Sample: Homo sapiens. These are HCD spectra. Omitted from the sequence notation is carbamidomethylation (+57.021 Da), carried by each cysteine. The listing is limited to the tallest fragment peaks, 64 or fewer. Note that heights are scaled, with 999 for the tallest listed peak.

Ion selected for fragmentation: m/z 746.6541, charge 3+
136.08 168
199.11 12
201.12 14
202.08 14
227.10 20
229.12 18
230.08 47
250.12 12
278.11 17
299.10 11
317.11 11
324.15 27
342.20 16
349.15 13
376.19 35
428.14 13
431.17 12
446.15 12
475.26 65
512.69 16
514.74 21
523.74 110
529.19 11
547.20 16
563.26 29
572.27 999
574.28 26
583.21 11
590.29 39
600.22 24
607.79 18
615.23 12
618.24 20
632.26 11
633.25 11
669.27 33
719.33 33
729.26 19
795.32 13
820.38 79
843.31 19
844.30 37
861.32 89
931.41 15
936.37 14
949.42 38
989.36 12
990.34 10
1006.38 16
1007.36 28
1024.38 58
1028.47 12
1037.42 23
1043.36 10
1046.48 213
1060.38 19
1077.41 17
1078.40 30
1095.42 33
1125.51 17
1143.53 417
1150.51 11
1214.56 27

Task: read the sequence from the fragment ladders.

The precursor's neutral mass is 2236.940 Da, given m/z 746.6541 and charge 3+.

Start at 19.018 (water plus a proton) and follow the y series from the C-terminus:
y 376.19: +357.17 = a stretch of undetermined residues
y 475.26: +99.07 = V
y 590.29: +115.03 = D
y 719.33: +129.04 = E
y 820.38: +101.05 = T
y 949.42: +129.04 = E
y 1046.48: +97.06 = P
y 1143.53: +97.05 = P
y 1214.56: +71.03 = A
How far from the last y ion to MH+? 1023.39 = a stretch of undetermined residues

Start at 1.007 (a proton) and follow the b series from the N-terminus:
b2 230.08: +229.07 = a gap, perhaps D + N
b3 317.11: +87.03 = S
b4 446.15: +129.04 = E
b5 547.20: +101.05 = T
b6 618.24: +71.04 = A
b8 861.32: +243.08 = a gap, perhaps D + Q, or E + N
b9 1024.38: +163.06 = Y
b10 1095.42: +71.04 = A

The steps fix [229.07]SETA[243.08]YAPPETEDV[357.17], where a mass stands for residues that they leave open.

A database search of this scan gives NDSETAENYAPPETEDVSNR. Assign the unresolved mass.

- ND: calculated 229.070, observed 229.07
- EN: calculated 243.086, observed 243.08
- SNR: calculated 357.176, observed 357.17
Total: 2236.936 Da calculated, 2236.940 Da from the precursor.

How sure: confident, 99%
Labelled peaks:
y10^2+: 572.27
y10: 1143.53
y9: 1046.48
Y immonium: 136.08
y9^2+: 523.74
b8: 861.32
y7: 820.38
y4: 475.26
b9: 1024.38
b2: 230.08
y5: 590.29
y8: 949.42
b8-NH3: 844.30
y3: 376.19
b10: 1095.42
y6: 719.33
internal-PPETED: 669.27
b10-NH3: 1078.40
y10-H2O^2+: 563.26
b9-NH3: 1007.36
internal-PPE: 324.15
y11: 1214.56
b6-H2O: 600.22
y9-H2O^2+: 514.74
b6: 618.24
internal-PE: 227.10
b7-H2O: 729.26
b8-H2O: 843.31
y11^2+: 607.79
y10-H2O: 1125.51
b10-H2O: 1077.41
internal-NY: 278.11
b5: 547.20
b9-H2O: 1006.38
y8-H2O: 931.41
a2: 202.08
internal-NYA: 349.15
b4-H2O: 428.14
internal-NY-CO: 250.12
y9-H2O: 1028.47
b4: 446.15
internal-PE-CO: 199.11
b3-H2O: 299.10
b5-H2O: 529.19
b3: 317.11